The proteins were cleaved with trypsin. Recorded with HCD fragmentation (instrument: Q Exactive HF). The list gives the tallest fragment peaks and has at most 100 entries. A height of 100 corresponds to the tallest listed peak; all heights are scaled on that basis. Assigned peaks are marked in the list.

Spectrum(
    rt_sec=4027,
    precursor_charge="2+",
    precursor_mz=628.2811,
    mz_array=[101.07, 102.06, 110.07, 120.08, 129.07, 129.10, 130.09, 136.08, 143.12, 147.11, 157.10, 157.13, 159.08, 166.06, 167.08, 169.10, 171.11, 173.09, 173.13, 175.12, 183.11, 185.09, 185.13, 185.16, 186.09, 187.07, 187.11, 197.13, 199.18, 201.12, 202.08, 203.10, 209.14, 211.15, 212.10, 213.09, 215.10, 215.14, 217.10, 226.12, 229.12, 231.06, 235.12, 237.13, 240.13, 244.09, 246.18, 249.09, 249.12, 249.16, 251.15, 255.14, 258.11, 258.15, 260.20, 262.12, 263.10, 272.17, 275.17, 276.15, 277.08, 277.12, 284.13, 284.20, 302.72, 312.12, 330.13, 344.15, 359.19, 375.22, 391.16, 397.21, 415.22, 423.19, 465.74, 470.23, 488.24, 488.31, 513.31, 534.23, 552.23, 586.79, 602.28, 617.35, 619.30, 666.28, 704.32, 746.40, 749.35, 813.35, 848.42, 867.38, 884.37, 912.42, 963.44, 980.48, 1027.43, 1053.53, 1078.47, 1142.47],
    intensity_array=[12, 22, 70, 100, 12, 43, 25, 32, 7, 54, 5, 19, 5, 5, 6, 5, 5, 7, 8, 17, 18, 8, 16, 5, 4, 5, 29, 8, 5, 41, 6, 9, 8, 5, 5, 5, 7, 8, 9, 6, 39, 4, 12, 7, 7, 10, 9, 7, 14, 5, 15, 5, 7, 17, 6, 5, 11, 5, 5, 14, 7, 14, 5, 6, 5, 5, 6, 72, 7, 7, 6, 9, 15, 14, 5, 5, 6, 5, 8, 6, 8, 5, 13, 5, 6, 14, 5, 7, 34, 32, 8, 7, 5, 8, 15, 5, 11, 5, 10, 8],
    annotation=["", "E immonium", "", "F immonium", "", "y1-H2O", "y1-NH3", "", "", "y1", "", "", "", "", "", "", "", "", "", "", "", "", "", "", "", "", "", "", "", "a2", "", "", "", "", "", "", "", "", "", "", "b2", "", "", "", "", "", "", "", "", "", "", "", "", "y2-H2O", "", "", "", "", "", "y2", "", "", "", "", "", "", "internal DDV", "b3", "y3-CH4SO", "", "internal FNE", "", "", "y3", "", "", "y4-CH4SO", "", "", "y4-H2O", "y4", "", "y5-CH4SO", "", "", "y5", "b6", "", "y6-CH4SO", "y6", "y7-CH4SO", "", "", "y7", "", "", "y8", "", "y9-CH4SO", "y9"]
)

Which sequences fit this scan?
LDDVFNEM(+15.99)EK
Reliability: 99%

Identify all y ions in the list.
y1, y2, y3, y4, y5, y6, y7, y8 and y9.

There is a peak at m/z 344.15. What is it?
m/z 344.15 corresponds to b3, i.e. the first 3 residues (LDD), charge 1+.